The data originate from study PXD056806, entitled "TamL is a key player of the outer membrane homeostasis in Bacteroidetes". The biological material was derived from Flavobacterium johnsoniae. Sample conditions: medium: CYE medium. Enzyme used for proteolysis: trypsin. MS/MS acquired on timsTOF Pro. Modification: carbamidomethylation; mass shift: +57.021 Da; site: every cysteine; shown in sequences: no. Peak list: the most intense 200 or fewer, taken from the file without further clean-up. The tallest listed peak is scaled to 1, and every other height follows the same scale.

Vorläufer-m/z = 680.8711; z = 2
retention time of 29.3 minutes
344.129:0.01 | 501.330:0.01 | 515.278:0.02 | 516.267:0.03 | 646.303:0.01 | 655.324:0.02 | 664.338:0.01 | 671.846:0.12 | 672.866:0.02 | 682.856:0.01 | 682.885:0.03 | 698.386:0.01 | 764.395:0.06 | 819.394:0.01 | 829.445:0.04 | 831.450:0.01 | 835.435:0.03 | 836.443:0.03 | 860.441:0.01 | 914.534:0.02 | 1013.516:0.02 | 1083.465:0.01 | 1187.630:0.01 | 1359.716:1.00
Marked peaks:
764.395	y7
835.435	y8 +A
698.386	b7
829.445	b8 +M
515.278	y5-NH3
Candidate sequences:
#1 ARINAATMIGQSK (prob. 0.90)
Monoisotopic mass: 1359.7293 Da | Error: -1.2 ppm | Share of listed intensity explained: 10% | Backbone bonds with an ion: 4 of 12 | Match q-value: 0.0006 | Observed mass: 1359.728 Da | Residues whose order the peaks leave open: A1-A5, I9-K13